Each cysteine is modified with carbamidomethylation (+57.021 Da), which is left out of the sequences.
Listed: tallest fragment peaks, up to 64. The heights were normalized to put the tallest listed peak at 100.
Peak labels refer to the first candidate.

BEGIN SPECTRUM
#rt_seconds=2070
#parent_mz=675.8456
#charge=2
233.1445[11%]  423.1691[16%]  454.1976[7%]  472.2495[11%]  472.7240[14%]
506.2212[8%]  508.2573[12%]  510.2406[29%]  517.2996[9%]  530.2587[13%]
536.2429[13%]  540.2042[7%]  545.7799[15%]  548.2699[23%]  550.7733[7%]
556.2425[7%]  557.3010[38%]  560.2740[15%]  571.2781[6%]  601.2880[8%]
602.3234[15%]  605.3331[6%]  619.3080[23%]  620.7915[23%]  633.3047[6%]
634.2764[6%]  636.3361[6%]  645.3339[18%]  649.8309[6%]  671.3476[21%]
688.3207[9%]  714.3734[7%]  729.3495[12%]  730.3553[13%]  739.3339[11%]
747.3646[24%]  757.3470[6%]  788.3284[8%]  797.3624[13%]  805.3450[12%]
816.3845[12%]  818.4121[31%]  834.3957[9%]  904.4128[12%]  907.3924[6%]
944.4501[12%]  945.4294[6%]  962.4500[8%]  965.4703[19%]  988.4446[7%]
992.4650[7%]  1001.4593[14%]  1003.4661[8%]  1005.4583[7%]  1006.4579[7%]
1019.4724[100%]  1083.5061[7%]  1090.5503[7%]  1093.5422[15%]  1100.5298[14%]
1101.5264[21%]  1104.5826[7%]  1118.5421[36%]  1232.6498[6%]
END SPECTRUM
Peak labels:
517.2996,y5
548.2699,b5
619.3080,b6 +A
747.3646,b7 +Q
834.3957,b8 +S
962.4500,b9 +Q
1019.4724,b10 +G
1118.5421,b11 +V
714.3734,y7-H2O
530.2587,b5-H2O
601.2880,b6-H2O
729.3495,b7-H2O
816.3845,b8-H2O
944.4501,b9-H2O
945.4294,b9-NH3
1001.4593,b10-H2O
1100.5298,b11-H2O
1101.5264,b11-NH3
1090.5503,a11
Proposed peptides:
1) ITFGEAQSQGVIT | near certain
Formula: C59H95N15O21 | Monoisotopic mass: 1349.6827 Da | Bonds covered: 7 of 12 | Organism: Mycobacterium phage | Termini: one end was not made by the enzyme | Residues whose order the peaks leave open: I1-E5, I12-T13

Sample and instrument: organism=Mycobacterium phage Bxb1. Sample conditions: material: purified phage particles; extract: SDS lysate, S-trap tryptic digest. Digestion protease: trypsin. These spectra were measured on timsTOF Pro 2.